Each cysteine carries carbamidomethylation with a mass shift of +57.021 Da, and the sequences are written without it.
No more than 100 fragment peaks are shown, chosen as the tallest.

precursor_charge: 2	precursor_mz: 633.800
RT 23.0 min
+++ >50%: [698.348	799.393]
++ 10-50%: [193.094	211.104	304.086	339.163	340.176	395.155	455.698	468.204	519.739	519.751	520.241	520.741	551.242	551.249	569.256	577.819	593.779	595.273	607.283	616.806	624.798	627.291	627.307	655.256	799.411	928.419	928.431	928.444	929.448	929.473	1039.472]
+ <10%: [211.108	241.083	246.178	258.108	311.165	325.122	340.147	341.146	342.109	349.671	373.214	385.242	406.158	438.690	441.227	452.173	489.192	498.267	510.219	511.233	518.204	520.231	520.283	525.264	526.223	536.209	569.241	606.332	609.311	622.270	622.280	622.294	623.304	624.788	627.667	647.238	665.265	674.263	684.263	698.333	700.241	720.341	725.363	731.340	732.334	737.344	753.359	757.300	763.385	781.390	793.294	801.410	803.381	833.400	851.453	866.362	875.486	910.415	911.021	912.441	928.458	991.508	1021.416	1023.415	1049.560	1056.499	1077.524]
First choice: [-17.0265]-QVQETAEDHVK (firm, 99%)
Explained intensity: 45%; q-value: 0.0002; From protein: Tetratricopeptide repeat protein (NEF87_002794, A0ABY6HSM3); Residues: 122-132; Species: Candidatus Lokiarchaeum
Fragment annotation: 799.393 = y7+, 698.348 = y6+, 339.163 = b3+, 627.307 = y5+, 569.256 = b5+, 624.798 = precursor-H2O++, 520.241 = y9-NH3++, 468.204 = b4+, 551.249 = b5-H2O+, 193.094 = b2-H2O+, 1039.472 = y9-NH3+, 519.751 = y9-H2O++, 928.431 = y8+, 258.108 = QE internal, 498.267 = y4+, 349.671 = y6++, 1056.499 = y9+, 311.165 = a3+, 246.178 = y2+, 910.415 = y8-H2O+, 211.108 = b2+, 609.311 = y5-H2O+, 781.390 = y7-H2O+, 1021.416 = b9+, 866.362 = b8-H2O+, 622.280 = b6-H2O+

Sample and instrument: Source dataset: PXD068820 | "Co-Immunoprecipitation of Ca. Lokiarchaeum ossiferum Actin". In terms of species, the sample is from Candidatus Lokiarchaeum ossiferum. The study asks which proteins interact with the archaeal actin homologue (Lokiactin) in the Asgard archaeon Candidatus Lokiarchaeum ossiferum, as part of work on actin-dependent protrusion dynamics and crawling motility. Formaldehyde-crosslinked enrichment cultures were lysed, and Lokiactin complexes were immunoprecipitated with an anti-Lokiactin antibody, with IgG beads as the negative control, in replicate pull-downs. Conditions of this sample: material: formaldehyde-crosslinked cell lysate; treatment: IgG beads (control); extract: immunoprecipitation, on-bead digest. Enzyme: trypsin. Instrument: timsTOF HT.